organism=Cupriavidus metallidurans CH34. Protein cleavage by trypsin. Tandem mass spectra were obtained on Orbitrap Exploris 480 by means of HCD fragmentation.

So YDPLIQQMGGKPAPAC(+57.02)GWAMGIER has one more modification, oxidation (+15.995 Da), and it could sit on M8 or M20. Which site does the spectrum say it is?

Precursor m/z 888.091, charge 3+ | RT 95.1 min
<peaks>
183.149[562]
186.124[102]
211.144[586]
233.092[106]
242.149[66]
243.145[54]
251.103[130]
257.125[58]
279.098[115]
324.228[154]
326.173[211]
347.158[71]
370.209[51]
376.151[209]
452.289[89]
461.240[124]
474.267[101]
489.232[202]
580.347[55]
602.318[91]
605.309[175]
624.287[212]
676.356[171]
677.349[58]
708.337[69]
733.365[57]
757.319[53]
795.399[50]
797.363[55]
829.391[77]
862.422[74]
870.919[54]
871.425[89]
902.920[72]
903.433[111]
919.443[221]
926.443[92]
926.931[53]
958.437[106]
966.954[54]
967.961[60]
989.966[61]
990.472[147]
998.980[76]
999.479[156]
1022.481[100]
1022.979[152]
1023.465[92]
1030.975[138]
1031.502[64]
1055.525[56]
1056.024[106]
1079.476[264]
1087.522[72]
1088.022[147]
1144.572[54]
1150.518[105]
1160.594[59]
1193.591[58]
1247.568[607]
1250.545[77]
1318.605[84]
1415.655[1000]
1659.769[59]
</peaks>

The answer is M8, corresponding to YDPLIQQM(+15.99)GGKPAPAC(+57.02)GWAMGIER. The fragment evidence, y9 at 1079.476, y11 at 1247.568 and y13 at 1415.655, agrees with M8 but not with M20.

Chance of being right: 0.99
Peak annotations: internal-PL-CO at 183.149 | internal-GK at 186.124 | internal-PL at 211.144 | internal-IQ at 242.149 | internal-GGK at 243.145 | a2 at 251.103 | internal-QQ at 257.125 | b2 at 279.098 | internal-PLI at 324.228 | internal-DPL at 326.173 | internal-IQQ at 370.209 | b3 at 376.151 | internal-PLIQ at 452.289 | a4 at 461.240 | y4 at 474.267 | b4 at 489.232 | internal-PLIQQ at 580.347 | b5 at 602.318 | y5 at 605.309 | y11++ at 624.287 | y6 at 676.356 | y13++ at 708.337 | y22+++ at 795.399 | y16++ at 829.391 | y7 at 862.422 | y17-CH4SO++ at 870.919 | y17-CH4SO++ isotope at 871.425 | y17++ at 902.920 | y8 at 919.443 | y18-NH3++ at 958.437 | y18++ at 966.954 | y19-CH4SO++ at 998.980 | y19-CH4SO++ isotope at 999.479 | y19++ at 1030.975 | y20-CH4SO++ at 1055.525 | y20-CH4SO++ isotope at 1056.024 | y9 at 1079.476 | y20++ at 1087.522 | y20++ isotope at 1088.022 | y10 at 1150.518 | y11 at 1247.568 | y12 at 1318.605 | y13 at 1415.655